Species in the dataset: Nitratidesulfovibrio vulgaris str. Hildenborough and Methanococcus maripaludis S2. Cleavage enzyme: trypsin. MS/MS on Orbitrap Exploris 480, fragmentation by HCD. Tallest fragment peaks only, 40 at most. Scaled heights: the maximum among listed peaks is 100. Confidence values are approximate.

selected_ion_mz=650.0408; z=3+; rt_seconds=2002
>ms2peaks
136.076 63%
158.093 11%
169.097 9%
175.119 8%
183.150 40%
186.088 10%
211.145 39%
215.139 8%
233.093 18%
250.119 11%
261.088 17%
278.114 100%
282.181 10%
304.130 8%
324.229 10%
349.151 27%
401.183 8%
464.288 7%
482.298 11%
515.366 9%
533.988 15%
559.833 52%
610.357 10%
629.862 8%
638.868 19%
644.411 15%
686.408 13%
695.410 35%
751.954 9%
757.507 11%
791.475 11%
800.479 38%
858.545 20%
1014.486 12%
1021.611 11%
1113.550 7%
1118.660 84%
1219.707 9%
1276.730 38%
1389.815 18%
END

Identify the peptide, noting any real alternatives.
YNAPIIGTPYTLELVKR
ID confidence: almost certain

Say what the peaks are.
278.114 [b2], 1118.660 [y9], 136.076 [immonium Y], 559.833 [y9++], 183.150 [internal PI-CO], 211.145 [internal PI], 800.479 [y14++], 1276.730 [y11], 695.410 [y12++], 349.151 [b3], 858.545 [y7], 638.868 [y11++], 1389.815 [y12], 261.088 [b2-NH3], 644.411 [y5], 533.988 [y14+++], 686.408 [y12-H2O++], 791.475 [y14-H2O++], 1021.611 [y8], 250.119 [a2], 482.298 [internal PIIGT], 158.093 [y1-NH3], 186.088 [internal NA], 324.229 [internal PII], 610.357 [y10++], 282.181 [internal API], 515.366 [y4], 169.097 [internal AP], 1219.707 [y10], 751.954 [y13++], 175.119 [y1], 629.862 [y11-H2O++], 215.139 [internal TL]